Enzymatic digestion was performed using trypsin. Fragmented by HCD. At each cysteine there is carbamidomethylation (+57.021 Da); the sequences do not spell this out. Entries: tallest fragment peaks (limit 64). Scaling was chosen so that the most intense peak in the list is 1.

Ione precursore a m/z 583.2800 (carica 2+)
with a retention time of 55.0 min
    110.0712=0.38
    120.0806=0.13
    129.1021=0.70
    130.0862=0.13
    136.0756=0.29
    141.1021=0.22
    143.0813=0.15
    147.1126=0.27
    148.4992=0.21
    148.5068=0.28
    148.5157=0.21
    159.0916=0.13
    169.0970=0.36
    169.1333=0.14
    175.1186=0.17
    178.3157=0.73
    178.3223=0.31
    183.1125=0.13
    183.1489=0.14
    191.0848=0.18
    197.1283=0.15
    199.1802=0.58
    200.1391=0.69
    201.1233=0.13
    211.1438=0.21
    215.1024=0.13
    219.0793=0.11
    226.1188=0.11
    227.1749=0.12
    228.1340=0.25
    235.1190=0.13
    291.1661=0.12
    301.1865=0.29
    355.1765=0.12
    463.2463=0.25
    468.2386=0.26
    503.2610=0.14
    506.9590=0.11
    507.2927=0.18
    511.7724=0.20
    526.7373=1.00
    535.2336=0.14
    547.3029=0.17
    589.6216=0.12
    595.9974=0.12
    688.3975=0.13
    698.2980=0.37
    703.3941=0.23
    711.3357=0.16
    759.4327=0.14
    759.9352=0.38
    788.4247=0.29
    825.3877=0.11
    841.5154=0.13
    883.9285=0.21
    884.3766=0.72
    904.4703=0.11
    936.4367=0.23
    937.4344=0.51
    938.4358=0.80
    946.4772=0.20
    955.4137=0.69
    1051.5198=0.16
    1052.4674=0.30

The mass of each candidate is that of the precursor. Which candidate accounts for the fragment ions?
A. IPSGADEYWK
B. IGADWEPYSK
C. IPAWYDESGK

IPAWYDESGK, listed as C. Matched b and y ion counts: 5 for A, 3 for B and 9 for C.

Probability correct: 99%
Fragment annotation: y1-H2O = 129.1021, y1-NH3 = 130.0862, imm. Y = 136.0756, y1 = 147.1126, imm. W = 159.0916, a2 = 183.1489, b2 = 211.1438, y3 = 291.1661, int(PAW) = 355.1765, y9++ = 526.7373, y5 = 535.2336, y6 = 698.2980, y7 = 884.3766, y8 = 955.4137, y9 = 1052.4674